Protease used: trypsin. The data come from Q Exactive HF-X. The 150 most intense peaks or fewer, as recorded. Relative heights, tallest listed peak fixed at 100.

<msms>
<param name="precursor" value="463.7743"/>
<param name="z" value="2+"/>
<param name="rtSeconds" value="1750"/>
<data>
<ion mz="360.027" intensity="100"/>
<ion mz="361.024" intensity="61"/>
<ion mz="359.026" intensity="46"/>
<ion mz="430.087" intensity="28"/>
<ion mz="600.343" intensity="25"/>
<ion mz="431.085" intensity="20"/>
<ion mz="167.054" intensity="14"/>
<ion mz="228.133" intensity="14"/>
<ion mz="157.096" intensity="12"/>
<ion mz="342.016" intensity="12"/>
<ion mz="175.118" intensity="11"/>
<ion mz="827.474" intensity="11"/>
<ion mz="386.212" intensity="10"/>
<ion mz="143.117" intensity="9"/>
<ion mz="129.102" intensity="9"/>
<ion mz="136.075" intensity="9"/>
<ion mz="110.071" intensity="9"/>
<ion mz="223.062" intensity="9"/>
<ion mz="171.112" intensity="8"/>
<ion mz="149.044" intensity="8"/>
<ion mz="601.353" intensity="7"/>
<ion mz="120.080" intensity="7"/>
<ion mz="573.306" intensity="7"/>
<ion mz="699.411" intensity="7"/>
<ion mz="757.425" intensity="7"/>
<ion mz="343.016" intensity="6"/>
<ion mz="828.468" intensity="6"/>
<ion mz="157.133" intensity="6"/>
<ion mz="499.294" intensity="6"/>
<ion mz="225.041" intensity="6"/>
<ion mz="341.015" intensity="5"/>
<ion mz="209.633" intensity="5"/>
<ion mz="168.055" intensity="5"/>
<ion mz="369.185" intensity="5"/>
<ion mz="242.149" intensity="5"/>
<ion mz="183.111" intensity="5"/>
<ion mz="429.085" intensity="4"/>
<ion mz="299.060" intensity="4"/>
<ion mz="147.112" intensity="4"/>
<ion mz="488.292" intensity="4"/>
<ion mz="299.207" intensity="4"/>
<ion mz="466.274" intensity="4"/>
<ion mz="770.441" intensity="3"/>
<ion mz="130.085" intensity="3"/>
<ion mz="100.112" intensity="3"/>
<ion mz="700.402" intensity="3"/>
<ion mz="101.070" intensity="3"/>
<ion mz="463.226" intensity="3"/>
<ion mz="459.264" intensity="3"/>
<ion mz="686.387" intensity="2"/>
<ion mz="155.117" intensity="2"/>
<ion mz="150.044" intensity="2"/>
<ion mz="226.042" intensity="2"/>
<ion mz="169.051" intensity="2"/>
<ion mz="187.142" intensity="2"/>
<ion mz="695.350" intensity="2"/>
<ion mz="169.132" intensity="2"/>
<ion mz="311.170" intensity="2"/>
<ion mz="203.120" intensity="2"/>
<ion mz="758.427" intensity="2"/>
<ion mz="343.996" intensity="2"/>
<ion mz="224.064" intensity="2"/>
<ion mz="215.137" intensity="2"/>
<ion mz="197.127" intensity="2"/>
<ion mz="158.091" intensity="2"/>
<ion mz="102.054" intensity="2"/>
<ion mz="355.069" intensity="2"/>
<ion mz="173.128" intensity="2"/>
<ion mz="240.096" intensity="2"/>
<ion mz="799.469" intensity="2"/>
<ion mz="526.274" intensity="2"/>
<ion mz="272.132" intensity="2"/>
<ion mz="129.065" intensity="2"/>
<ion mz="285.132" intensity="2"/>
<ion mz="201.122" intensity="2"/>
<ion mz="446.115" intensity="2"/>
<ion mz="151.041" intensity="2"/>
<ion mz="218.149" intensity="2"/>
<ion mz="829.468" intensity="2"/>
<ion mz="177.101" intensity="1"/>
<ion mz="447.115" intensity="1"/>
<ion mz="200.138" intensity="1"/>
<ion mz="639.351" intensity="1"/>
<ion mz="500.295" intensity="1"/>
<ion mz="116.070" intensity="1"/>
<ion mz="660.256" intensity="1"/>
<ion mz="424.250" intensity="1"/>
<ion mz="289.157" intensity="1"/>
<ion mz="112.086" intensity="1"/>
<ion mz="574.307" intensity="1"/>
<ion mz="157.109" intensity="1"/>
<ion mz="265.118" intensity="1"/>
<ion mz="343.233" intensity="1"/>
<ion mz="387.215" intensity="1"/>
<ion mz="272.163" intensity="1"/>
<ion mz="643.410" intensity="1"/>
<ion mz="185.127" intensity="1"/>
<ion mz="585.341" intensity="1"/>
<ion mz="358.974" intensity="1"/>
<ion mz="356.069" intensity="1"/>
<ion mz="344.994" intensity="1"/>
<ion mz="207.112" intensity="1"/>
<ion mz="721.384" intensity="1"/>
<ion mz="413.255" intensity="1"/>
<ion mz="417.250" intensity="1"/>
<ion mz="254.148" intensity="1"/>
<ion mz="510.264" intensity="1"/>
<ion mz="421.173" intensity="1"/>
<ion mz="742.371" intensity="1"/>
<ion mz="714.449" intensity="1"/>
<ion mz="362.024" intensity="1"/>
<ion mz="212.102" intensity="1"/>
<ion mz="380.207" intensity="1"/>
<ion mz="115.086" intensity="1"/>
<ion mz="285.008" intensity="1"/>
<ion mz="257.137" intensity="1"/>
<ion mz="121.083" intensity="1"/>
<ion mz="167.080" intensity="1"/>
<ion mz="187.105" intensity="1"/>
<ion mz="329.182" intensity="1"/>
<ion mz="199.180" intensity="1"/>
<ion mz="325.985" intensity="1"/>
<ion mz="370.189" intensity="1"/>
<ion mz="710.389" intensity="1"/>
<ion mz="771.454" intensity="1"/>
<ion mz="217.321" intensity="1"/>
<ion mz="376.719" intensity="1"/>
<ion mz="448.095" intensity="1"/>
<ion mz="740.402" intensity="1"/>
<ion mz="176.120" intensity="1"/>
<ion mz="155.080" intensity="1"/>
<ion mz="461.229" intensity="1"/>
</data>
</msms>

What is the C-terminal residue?
Arginine (R)

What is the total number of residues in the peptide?
9 amino acid residues.

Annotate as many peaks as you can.
175.118 y1 +R | 289.157 y2 +N | 386.212 y3 +P | 499.294 y4 +L | 600.343 y5 +T | 699.411 y6 +V | 770.441 y7 +A | 827.474 y8 +G | 157.096 b2 +VG | 228.133 b3 +A | 157.109 y1-H2O | 158.091 y1-NH3 | 272.132 y2-NH3 | 369.185 y3-NH3 | 376.719 y7-H2O^2 | 129.102 a2 | 200.138 a3 | 112.086 immonium R-NH3 | 176.120 y1 isotope | 370.189 y3-NH3 isotope | 387.215 y3 isotope | 500.295 y4 isotope

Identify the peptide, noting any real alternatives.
{"VGAVTLPNR": "confident, 99%"}

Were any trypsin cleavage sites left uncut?
No, none.

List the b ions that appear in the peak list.
b2 and b3.

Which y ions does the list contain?
y1, y2, y3, y4, y5, y6, y7 and y8.